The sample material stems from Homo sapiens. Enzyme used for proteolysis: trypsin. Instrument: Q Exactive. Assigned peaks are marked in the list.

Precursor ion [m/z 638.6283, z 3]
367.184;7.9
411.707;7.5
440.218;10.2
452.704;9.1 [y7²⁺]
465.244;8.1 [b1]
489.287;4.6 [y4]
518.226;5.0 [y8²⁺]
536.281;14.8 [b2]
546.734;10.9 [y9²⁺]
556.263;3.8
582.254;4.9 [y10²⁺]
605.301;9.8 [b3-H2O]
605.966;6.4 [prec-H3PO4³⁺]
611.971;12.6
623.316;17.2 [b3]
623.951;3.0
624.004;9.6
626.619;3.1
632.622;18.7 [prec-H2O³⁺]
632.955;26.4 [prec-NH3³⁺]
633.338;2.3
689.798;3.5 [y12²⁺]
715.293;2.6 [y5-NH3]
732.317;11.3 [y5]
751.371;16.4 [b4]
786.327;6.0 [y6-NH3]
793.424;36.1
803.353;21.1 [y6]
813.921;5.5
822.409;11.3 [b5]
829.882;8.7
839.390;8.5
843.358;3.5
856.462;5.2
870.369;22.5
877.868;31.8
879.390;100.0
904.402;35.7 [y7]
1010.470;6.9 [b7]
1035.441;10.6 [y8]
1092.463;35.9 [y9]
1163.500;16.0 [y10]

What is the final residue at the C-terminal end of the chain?
Arginine, R.

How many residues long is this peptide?
Residues: 14.

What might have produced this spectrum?
[TMTpro]-C[Carbamidomethyl]ASQAGMTAY[Phospho]GTRR (very high)

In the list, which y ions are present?
y4, y5, y6, y7, y8, y9, y10 and y12.

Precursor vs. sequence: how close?
The theoretical value, m/z 638.6276, yields a relative error of +1.1 ppm.